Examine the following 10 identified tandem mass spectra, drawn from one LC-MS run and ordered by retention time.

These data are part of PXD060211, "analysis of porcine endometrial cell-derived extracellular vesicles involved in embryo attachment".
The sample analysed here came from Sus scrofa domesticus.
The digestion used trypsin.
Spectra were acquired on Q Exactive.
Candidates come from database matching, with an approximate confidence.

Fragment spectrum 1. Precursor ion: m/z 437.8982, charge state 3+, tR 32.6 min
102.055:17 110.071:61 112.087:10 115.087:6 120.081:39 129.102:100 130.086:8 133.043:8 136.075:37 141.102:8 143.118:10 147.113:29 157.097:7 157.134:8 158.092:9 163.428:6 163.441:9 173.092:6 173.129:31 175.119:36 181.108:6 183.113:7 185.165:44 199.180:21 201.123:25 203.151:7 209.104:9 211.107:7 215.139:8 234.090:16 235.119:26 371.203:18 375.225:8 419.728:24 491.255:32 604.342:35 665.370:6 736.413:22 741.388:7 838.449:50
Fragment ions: 175.119: y_1; 491.255: y_5; 604.342: y_6; 741.388: y_7; 371.203: y_7^2; 838.449: y_8; 419.728: y_8^2; 158.092: y_1-17; 185.165: a_2; 110.071: Imm-H; 112.087: Imm-R-17
Call: VISC[+71.0371]PHLGASTR
Chance of being right: 90%
Also possible: -

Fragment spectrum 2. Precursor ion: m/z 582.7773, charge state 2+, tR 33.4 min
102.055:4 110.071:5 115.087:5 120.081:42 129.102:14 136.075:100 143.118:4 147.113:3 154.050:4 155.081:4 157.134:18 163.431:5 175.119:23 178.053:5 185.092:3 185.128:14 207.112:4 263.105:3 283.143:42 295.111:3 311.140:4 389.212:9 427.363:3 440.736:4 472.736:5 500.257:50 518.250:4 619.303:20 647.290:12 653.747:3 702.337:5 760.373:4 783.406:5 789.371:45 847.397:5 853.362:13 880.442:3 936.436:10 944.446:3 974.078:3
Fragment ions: 175.119: y_1; 500.257: y_5; 647.290: y_6; 760.373: y_7; 847.397: y_8; 944.446: y_9; 472.736: y_9^2; 783.406: y_8-64; 440.736: y_9-64^2; 136.075: Imm-Y
Call: YGPSLM(+15.99)PGGNR
Chance of being right: 90%
Also possible: -
Mods: oxidation on M6; Explained intensity: 41%

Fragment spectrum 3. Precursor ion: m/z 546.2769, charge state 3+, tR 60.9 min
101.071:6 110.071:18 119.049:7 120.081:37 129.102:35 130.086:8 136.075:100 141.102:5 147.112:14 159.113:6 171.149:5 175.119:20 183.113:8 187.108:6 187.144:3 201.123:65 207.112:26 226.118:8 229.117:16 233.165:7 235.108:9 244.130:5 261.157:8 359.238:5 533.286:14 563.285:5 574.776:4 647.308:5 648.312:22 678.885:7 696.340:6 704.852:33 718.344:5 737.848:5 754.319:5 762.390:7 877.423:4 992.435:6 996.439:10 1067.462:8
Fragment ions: 175.119: y_1; 359.238: y_3; 533.286: y_4; 762.390: y_6; 877.423: y_7; 992.435: y_8; 574.776: y_9^2; 648.312: y_10^2; 704.852: y_11^2; 229.117: b_2; 696.340: b_11^2; 201.123: a_2; 233.165: int(LF-28); 261.157: int(LF); 101.071: Imm-Q; 120.081: Imm-F
Call: DLLFRDDTQC[+71.0371]LAR
Chance of being right: 90%
Also possible: -

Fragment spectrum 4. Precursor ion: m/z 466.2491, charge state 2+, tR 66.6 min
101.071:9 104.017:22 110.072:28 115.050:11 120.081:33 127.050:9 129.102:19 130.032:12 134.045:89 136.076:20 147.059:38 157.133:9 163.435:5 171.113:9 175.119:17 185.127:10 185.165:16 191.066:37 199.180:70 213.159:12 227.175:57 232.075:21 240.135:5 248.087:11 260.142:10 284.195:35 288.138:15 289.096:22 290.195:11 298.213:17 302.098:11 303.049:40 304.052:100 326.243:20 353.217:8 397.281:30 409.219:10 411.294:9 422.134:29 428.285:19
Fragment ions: 134.045: y_1; 191.066: y_2; 248.087: y_3; 422.134: y_4; 227.175: b_2; 326.243: b_3; 397.281: b_4; 199.180: a_2; 284.195: int(LVA); 289.096: int(C[+71.0371]GG)
Call: ILVALC[+71.0371]GGD
Chance of being right: 90%
Also possible: -
Taxon: Sus scrofa

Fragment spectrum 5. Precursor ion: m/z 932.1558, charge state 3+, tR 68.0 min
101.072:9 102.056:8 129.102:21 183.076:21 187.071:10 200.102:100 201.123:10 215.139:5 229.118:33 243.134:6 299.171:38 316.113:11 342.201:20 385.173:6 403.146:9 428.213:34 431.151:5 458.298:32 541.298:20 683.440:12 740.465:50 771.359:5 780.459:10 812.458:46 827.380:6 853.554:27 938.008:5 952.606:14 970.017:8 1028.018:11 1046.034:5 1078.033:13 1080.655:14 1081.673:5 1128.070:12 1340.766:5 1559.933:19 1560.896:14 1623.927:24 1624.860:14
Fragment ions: 458.298: y_4; 683.440: y_6; 740.465: y_7; 853.554: y_8; 952.606: y_9; 1623.927: y_15; 812.458: y_15^2; 970.017: y_18^2; 1078.033: y_20^2; 200.102: b_2; 299.171: b_3; 428.213: b_4; 541.298: b_5; 129.102: y_1-18; 780.459: y_15-64^2; 938.008: y_18-64^2; 183.076: b_2-17; 187.071: int(GE); 201.123: int(VT); 215.139: int(TL); 229.118: int(VE); 243.134: int(EI); 316.113: int(GEE); 342.201: int(VEI); 403.146: int(TDGE); 101.072: Imm-Q; 102.056: Imm-E
Call: AQVEIVTDGEEPADM(+15.99)IQVLGPKPTLK
Chance of being right: 90%
Also possible: -
Mods: oxidation on M15; Explained intensity: 83%

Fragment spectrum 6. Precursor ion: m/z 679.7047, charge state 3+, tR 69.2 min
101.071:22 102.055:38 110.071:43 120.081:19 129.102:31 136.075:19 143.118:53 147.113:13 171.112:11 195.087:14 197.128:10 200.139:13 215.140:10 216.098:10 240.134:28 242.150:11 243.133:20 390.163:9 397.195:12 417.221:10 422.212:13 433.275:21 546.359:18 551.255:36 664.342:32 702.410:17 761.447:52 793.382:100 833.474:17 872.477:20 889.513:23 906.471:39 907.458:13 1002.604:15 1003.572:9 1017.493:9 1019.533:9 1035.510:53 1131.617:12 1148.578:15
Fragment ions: 906.471: y_7; 1035.510: y_8; 833.474: y_13^2; 243.133: b_2; 889.513: b_7; 1002.604: b_8; 1131.617: b_9; 1017.493: y_8-18; 872.477: b_7-17; 215.140: a_2; 102.055: Imm-E; 120.081: Imm-F; 136.075: Imm-Y
Call: IEELYKLLEVWIEFGR
Chance of being right: 90%
Also possible: -
Mods: none; Explained intensity: 32%

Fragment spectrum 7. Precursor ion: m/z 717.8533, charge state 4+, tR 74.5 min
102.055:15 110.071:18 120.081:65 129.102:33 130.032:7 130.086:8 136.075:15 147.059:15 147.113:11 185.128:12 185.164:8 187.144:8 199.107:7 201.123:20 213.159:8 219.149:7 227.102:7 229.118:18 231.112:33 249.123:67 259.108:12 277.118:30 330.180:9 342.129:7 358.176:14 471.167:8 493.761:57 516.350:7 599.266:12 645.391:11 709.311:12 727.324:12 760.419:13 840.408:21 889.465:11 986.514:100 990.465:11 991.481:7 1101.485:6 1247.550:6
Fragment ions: 147.113: y_1; 516.350: y_4; 645.391: y_5; 760.419: y_6; 889.465: y_7; 986.514: y_8; 493.761: y_8^2; 277.118: b_2; 990.465: b_17^2; 129.102: y_1-18; 130.086: y_1-17; 259.108: b_2-18; 358.176: b_3-18; 102.055: a_1; 249.123: a_2; 199.107: int(PE-28); 201.123: int(VE-28); 227.102: int(PE); 229.118: int(VE); 342.129: int(PED); 599.266: int(PEDEK); 727.324: int(PEDEKQ); 110.071: Imm-H; 120.081: Imm-F
Call: EFVEGTFTFHADLC[+71.0371]TLPEDEKQIK
Chance of being right: 90%
Also possible: -

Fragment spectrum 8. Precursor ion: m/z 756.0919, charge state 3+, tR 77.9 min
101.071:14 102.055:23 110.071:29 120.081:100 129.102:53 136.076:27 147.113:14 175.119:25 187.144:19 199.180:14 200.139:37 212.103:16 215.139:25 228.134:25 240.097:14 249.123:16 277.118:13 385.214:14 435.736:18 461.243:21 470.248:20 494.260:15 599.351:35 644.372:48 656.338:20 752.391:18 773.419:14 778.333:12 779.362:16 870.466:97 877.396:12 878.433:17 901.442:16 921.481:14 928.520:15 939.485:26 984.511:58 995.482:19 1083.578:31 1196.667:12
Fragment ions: 175.119: y_1; 644.372: y_6; 773.419: y_7; 870.466: y_8; 435.736: y_8^2; 984.511: y_9; 1083.578: y_10; 1196.667: y_11; 656.338: b_6; 240.097: b_2-17; 752.391: b_7-17; 939.485: b_9-18; 101.071: a_1; 102.055: Imm-E
Call: QQATLNLSTLLVNPEGPTLTR
Chance of being right: 90%
Also possible: -
Mods: none; Explained intensity: 41%

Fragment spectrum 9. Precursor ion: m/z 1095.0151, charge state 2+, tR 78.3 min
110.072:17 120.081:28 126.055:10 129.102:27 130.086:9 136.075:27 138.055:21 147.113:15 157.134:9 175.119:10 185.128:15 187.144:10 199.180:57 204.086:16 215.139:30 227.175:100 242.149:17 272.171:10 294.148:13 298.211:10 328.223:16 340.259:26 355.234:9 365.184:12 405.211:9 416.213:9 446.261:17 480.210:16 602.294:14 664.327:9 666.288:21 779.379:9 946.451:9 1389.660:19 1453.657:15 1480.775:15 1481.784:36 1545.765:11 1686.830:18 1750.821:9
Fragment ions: 147.113: y_1; 294.148: y_2; 365.184: y_3; 480.210: y_4; 666.288: y_5; 779.379: y_6; 227.175: b_2; 340.259: b_3; 129.102: y_1-18; 130.086: y_1-17; 416.213: y_4-64; 602.294: y_5-64; 199.180: a_2; 157.134: int(LA-28); 185.128: int(LA); 242.149: int(LAG); 298.211: int(LLA); 355.234: int(LLAG); 405.211: int(LAGY); 120.081: Imm-F; 136.075: Imm-Y
Call: LLLAGYDDFNC[+71.0371]NIWDAM[+15.9949]K
Chance of being right: 90%
Also possible: -

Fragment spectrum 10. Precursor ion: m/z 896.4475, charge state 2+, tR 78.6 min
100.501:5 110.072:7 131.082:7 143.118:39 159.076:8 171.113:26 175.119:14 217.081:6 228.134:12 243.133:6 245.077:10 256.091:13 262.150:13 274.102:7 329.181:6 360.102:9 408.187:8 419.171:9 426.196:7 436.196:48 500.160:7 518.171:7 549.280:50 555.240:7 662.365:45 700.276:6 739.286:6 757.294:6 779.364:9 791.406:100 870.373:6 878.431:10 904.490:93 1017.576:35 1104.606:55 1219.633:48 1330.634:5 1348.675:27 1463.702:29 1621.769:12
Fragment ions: 175.119: y_1; 262.150: y_2; 436.196: y_3; 549.280: y_4; 662.365: y_5; 791.406: y_6; 904.490: y_7; 1017.576: y_8; 1104.606: y_9; 1219.633: y_10; 1348.675: y_11; 1463.702: y_12; 1621.769: y_14; 171.113: b_2; 228.134: b_3; 329.181: b_4; 419.171: y_3-17; 426.196: b_5-18; 555.240: b_6-18; 757.294: b_8-18; 143.118: a_2; 131.082: int(GT-28); 159.076: int(GT); 217.081: int(TD); 243.133: int(IE); 245.077: int(DE); 256.091: int(GTD-18); 274.102: int(GTD); 360.102: int(DED)
Call: GLGTDEDSLIEIIC[+71.0371]SR
Chance of being right: 90%
Also possible: -